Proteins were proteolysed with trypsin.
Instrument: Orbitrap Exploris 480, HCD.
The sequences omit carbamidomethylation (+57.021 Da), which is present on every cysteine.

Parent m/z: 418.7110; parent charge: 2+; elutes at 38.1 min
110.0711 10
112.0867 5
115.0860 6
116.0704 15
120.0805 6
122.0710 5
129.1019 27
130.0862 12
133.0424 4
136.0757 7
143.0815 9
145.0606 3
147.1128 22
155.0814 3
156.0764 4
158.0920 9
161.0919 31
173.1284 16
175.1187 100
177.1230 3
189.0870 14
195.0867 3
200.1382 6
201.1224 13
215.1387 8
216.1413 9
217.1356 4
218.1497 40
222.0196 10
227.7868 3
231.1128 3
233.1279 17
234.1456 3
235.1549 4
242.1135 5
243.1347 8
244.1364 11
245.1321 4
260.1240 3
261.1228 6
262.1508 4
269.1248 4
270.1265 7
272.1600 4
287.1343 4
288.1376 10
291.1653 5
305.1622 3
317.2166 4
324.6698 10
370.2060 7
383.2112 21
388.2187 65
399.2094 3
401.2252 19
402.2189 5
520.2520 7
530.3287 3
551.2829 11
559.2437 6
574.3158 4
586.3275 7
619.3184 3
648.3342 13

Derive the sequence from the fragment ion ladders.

The neutral mass is 835.407 Da for the 2+ precursor at m/z 418.7110.

y series, read from the C-terminus, starting from water plus a proton (19.018):
y1 147.1128: +128.0950 = K
y2 234.1456: +87.0328 = S
y3 291.1653: +57.0197 = G
y4 388.2187: +97.0534 = P
y5 551.2829: +163.0642 = Y
y6 648.3342: +97.0513 = P
Remainder from the last y ion to MH+: 188.08 = a gap that fits G + M, or S + T (order open)

Together the steps give (188.08 Da)PYPGSK, with each open stretch written as its mass.

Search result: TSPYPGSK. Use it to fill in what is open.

188.08: TS, 188.080 by calculation
Whole peptide: calculated 835.408 Da, measured 835.407.

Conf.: 0.99
Identified fragments:
| m/z | ion |
|---|---|
| 129.1019 | y1-H2O |
| 130.0862 | y1-NH3 |
| 136.0757 | Y immonium |
| 147.1128 | y1 |
| 161.0919 | a2 |
| 189.0870 | b2 |
| 234.1456 | y2 |
| 242.1135 | PGS internal |
| 291.1653 | y3 |
| 324.6698 | y6++ |
| 370.2060 | y4-H2O |
| 388.2187 | y4 |
| 551.2829 | y5 |
| 648.3342 | y6 |